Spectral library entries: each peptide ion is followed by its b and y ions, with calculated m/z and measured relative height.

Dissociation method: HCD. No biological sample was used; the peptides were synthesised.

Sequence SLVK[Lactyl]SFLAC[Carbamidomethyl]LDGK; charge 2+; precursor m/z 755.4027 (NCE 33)
147.113 50 y1
201.123 100 b2
204.134 100 y2
300.192 28 b3
319.161 22 y3
424.250 44 b7++
587.340 62 b5

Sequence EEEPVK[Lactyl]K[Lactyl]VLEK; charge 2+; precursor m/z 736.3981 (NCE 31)
147.113 92 y1
276.155 43 y2
389.239 33 y3
444.774 3 y6++
485.188 15 b4
488.308 19 y4
494.308 6 y7++
542.834 95 y8++
663.345 14 b10++
688.424 42 y5
888.540 60 y6
987.608 3 y7
1083.557 11 b8
1084.661 100 y8
1213.704 16 y9

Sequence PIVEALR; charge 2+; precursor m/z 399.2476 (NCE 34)
175.119 100 y1
211.144 4 b2
288.203 25 y2
310.213 17 b3
359.240 4 y3
439.255 4 b4

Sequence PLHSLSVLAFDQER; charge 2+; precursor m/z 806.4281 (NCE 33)
175.119 36 y1
211.144 5 b2
348.203 25 b3
432.220 45 y3
435.235 13 b4
547.247 11 y4
548.319 10 b5
635.351 9 b6
694.315 11 y5
701.360 27 y12++
765.353 29 y6
878.437 54 y7
977.505 24 y8
1064.537 75 y9
1177.621 60 y10
1264.653 100 y11
1401.712 15 y12

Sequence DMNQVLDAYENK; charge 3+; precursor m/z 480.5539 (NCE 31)
131.081 8 y2++
147.113 70 y1
247.075 20 b2
261.156 67 y2
277.134 5 y4++
361.118 33 b3
390.198 29 y3
476.243 2 y8++
489.176 90 b4
553.262 68 y4
588.245 62 b5
597.293 5 y10++
624.299 36 y5
701.329 10 b6
739.326 100 y6
852.410 33 y7
951.478 3 y8